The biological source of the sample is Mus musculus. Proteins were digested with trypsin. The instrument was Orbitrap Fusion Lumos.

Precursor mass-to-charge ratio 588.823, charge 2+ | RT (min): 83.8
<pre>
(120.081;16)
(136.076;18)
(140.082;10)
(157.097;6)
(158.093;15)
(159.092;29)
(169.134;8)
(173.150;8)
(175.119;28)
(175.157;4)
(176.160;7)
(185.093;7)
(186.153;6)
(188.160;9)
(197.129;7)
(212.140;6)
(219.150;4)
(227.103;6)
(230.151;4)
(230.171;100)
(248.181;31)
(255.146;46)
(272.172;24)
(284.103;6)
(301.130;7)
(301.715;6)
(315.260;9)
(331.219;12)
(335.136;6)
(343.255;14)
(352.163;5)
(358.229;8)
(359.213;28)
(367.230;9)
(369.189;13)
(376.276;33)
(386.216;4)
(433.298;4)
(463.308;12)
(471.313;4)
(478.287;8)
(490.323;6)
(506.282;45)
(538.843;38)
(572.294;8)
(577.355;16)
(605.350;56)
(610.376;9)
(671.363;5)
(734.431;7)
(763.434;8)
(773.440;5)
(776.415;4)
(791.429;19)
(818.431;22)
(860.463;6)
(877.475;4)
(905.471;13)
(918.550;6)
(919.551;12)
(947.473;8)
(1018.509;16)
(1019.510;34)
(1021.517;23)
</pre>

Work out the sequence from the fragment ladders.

The precursor m/z of 588.823 at charge 2+ translates to a neutral mass of 1175.631 Da.

The y ladder begins at 19.018 (water plus a proton) and is read from the C-terminus:
y1 175.119: +156.101 = R
y2 272.172: +97.053 = P
y3 386.216: +114.044 = N
y4 572.294: +186.078 = W
y5 671.363: +99.069 = V
y6 818.431: +147.068 = F
The whole peptide (MH+) lies 358.21 above the last y ion, matching E with the terminal +229.16

The b ladder begins at 1.007 (a proton) and is read from the N-terminus:
b1 359.213: +358.206 = E with the terminal +229.16
b2 506.282: +147.069 = F
b3 605.350: +99.068 = V
b4 791.429: +186.079 = W
b5 905.471: +114.042 = N
Gap between the last b ion and the whole peptide (MH+, less water): 253.16 = possibly P + R (order not shown)

Peptide matched to the spectrum: [TMT6plex]-EFVWNPR, computed mass 1175.629 Da.

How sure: secure
Labelled peaks: 175.12 = y1, 272.17 = y2, 386.22 = y3, 572.29 = y4, 671.36 = y5, 818.43 = y6, 359.21 = b1, 506.28 = b2, 605.35 = b3, 791.43 = b4, 905.47 = b5, 158.09 = y1-NH3, 255.15 = y2-NH3, 369.19 = y3-NH3, 331.22 = a1, 478.29 = a2, 577.36 = a3, 763.43 = a4, 877.48 = a5, 301.13 = WN internal, 120.08 = F immonium, 159.09 = W immonium, 230.17 = cleaved tag